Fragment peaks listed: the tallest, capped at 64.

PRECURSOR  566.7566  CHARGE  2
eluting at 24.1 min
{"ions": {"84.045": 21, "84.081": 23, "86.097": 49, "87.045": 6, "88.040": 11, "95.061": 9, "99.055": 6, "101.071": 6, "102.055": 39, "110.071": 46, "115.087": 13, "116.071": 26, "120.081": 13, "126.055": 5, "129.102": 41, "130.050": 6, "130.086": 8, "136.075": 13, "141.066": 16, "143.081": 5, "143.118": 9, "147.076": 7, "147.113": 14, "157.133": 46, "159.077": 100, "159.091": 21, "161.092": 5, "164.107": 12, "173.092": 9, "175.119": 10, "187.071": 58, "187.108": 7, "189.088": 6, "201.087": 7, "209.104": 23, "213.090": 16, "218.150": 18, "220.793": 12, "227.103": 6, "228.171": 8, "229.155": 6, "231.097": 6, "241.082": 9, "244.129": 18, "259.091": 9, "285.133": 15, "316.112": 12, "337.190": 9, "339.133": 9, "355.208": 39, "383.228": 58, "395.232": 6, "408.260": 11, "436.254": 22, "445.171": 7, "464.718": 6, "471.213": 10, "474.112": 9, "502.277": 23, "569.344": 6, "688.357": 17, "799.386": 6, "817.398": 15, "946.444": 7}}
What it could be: {"WEKPFEM(+15.99)K + a sodium ion in place of a proton (+21.982 Da) (site open)": "unlikely"}
Observed mass: 1131.499 Da
Annotated peaks: 84.045 -> E-H2O immonium, 84.081 -> K-NH3 immonium, 102.055 -> E immonium, 120.081 -> F immonium, 129.102 -> y1-H2O, 130.086 -> y1-NH3, 147.113 -> y1, 159.091 -> W immonium, 445.171 -> y3, 464.718 -> y7-H2O²⁺, 688.357 -> b5, 799.386 -> y6-H2O, 817.398 -> y6, 946.444 -> y7

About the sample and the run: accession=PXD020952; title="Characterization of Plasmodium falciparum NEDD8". Origin (species): Plasmodium falciparum D10. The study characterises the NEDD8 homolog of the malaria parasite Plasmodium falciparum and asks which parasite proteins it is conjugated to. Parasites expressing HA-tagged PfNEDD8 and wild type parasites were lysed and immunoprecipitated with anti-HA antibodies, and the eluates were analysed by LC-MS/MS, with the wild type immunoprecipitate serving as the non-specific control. Sample conditions: strain: D10; material: asexual erythrocytic stage parasites (saponin-isolated); genotype: expressing HA-tagged PfNEDD8; treatment: anti-HA immunoprecipitation; medium: RPMI1640-albumax in human erythrocytes; time: asynchronous culture; extract: anti-HA immunoprecipitate, in-gel trypsin digest. The protease here was trypsin. Acquisition details: instrument Q Exactive HF, fragmentation HCD.